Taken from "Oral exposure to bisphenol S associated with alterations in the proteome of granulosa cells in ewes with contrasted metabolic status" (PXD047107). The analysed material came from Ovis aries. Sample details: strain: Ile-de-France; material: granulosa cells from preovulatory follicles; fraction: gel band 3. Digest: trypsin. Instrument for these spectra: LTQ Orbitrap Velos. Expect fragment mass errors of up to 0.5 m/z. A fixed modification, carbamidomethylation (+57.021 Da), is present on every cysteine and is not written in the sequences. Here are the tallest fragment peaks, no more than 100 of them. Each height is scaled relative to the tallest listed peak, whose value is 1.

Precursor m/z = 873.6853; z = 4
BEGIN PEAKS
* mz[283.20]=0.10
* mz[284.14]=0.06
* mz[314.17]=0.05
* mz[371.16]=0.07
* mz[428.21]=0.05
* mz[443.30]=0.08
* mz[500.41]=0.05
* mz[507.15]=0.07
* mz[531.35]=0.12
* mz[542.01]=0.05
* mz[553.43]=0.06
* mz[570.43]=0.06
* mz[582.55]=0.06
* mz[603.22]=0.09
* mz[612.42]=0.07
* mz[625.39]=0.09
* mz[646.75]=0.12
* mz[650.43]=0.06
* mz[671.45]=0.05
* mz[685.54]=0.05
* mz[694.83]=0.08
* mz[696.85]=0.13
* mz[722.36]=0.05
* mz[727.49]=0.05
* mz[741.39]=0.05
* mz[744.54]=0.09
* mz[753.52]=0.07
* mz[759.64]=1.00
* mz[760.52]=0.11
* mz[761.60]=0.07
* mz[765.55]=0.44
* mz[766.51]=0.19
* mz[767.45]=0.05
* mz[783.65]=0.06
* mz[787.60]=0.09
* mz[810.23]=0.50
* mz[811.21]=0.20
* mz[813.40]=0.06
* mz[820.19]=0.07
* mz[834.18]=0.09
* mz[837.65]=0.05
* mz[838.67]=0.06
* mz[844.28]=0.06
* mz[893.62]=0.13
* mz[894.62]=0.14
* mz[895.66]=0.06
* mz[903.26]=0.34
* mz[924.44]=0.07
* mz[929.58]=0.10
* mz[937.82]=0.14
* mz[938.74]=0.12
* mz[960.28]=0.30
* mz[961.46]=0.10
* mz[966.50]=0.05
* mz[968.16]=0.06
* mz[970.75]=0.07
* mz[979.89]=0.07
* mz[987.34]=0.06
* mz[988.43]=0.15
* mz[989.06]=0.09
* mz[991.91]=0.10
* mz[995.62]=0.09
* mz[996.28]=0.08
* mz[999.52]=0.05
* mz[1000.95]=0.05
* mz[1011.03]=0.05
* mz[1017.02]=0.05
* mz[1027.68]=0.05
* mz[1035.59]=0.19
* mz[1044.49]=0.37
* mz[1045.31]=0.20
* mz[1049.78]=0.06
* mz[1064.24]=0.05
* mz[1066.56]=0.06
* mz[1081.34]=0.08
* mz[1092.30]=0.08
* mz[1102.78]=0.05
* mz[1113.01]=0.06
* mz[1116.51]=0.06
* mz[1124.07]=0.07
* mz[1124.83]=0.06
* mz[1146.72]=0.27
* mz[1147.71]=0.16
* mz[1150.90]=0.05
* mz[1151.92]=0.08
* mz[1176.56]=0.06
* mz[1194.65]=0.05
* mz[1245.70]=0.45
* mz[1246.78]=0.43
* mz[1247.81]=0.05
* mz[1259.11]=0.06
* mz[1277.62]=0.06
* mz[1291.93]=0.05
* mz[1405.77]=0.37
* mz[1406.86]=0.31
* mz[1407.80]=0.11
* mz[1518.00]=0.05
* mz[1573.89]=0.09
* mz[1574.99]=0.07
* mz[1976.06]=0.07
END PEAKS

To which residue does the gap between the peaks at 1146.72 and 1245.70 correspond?
The step is 98.98; valine (V) has residue mass 99.07 and matches it.

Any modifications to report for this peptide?
None to report.

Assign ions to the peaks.
y14²⁺ at 759.64 | y15²⁺ at 810.23 | b11 at 1245.70 | y7 at 765.55 | b11+i at 1246.78 | b12 at 1405.77 | y19²⁺ at 1044.49 | y16²⁺ at 903.26 | b12+i at 1406.86 | y17²⁺ at 960.28 | b10 at 1146.72 | y7+i at 766.51 | b10+i at 1147.71 | b16²⁺ at 937.82 | y19³⁺ at 696.85 | y8 at 893.62 | y5 at 531.35 | y12²⁺ at 646.75 | b14²⁺ at 787.60 | y18²⁺ at 995.62 | y11²⁺ at 603.22 | y20²⁺ at 1124.07 | y6-H2O at 650.43 | b6 at 722.36 | b18-H2O²⁺ at 1027.68 | y14 at 1518.00

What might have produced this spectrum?
AFQFVETHGEVCPANWTPESPTIKPHPTASR
Estimated probability: 90%